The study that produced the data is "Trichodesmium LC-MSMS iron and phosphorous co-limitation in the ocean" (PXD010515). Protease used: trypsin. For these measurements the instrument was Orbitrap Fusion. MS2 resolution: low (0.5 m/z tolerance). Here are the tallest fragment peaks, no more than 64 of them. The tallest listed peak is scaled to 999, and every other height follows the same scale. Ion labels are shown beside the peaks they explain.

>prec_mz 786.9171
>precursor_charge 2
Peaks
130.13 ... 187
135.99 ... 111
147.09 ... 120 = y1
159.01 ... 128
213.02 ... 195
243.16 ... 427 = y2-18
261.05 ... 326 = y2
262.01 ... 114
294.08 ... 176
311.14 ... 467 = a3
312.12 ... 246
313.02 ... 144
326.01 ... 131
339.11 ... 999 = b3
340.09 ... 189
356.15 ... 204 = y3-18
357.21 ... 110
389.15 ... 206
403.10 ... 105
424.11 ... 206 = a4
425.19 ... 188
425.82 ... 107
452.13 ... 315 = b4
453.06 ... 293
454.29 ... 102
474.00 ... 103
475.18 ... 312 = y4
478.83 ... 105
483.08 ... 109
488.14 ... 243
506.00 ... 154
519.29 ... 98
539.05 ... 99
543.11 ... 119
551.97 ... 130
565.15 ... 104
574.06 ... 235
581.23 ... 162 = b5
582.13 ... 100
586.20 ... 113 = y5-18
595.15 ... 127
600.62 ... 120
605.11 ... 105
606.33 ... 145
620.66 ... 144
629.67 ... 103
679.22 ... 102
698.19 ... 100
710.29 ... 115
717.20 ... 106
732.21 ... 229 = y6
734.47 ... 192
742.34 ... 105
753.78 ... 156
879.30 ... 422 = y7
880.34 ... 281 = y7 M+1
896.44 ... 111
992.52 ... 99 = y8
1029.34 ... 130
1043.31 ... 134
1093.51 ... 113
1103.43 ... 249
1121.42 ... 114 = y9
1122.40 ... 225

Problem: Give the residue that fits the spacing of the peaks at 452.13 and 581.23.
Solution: The distance between the peaks is 129.10, which fits the residue mass of glutamate (E), 129.04.

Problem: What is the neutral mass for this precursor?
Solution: 1571.820 Da, found by subtracting 1.00728 from the m/z and multiplying the difference by 2.

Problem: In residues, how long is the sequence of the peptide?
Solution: 13 residues.

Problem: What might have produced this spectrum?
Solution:
1) [Gln->pyro-Glu]-QNIIEIFQETLNK [high]

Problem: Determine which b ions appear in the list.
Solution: b3, b4 and b5.